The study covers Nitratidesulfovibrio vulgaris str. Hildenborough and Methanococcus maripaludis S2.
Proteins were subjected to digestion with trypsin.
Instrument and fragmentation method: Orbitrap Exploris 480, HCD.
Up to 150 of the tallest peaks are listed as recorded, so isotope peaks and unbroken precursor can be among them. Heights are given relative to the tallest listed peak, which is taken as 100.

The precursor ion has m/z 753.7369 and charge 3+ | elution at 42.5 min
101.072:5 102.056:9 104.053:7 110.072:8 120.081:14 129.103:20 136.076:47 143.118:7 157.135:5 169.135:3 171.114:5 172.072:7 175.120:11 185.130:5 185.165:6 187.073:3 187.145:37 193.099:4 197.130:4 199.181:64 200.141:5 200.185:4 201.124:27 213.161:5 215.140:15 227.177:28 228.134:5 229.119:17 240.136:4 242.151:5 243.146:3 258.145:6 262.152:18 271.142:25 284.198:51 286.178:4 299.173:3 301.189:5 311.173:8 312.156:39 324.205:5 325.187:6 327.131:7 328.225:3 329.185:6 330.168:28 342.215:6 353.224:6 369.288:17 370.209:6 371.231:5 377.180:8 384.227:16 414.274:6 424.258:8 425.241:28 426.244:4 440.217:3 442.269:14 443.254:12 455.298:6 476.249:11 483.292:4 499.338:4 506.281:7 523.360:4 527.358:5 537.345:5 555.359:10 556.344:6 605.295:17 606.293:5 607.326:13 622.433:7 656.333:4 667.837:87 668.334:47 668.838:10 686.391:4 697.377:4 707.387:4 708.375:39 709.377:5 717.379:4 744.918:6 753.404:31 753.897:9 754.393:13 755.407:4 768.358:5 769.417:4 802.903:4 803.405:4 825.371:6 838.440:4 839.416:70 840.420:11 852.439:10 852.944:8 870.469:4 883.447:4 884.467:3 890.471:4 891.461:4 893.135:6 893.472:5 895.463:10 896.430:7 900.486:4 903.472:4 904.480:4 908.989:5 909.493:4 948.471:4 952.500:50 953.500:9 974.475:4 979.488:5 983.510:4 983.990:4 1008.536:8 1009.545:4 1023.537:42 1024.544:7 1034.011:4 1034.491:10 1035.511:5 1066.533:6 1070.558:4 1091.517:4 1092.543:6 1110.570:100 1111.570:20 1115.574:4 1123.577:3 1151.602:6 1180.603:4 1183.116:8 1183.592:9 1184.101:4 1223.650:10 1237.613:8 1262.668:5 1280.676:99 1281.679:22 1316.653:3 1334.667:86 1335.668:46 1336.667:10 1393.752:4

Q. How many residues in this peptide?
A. 22 amino acid residues.

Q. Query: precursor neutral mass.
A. M = (m/z − 1.00728) × 3 = 2258.189 Da.

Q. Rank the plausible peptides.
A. {"DLTIIVNGVPGGDLGMFMKGPK": "99%"}

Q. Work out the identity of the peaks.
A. 104.053 M immonium, 120.081 F immonium, 129.103 y1-H2O+, 201.124 a2+, 229.119 b2+, 271.142 VNG internal, 301.189 y3+, 311.173 GVPG internal, 312.156 b3-H2O+, 327.131 PGGD internal, 328.225 LTI internal, 330.168 b3+, 370.209 VNGV internal, 384.227 IVNG internal, 425.241 b4-H2O+, 426.244 b4-H2O+ M+1, 440.217 PGGDL internal, 443.254 b4+, 556.344 b5+, 667.837 y13++, 668.334 y13++ M+1, 668.838 y13++ M+2, 707.387 y6+, 708.375 y14-H2O++, 717.379 y14++, 802.903 y16++, 803.405 y16++ M+1, 838.440 y7+, 852.439 y17++, 852.944 y17++ M+1, 895.463 y8+, 908.989 y18++, 909.493 y18++ M+1, 1008.536 y9+, 1009.545 y9+ M+1, 1123.577 y10+, 1180.603 y11+, 1237.613 y12+, 1316.653 y13-H2O+, 1334.667 y13+, 1335.668 y13+ M+1, 1336.667 y13+ M+2
Apparently also in the isolation window: IIGLSALMTTTMVR, charge 2, m/z 753.92; its peaks: 175.120 y1+, 227.177 b2+, 284.198 b3+, 506.281 y4+, 607.326 y5+, 839.416 y7+, 952.500 y8+, 1023.537 y9+, 1110.570 y10+, 1223.650 y11+, 1280.676 y12+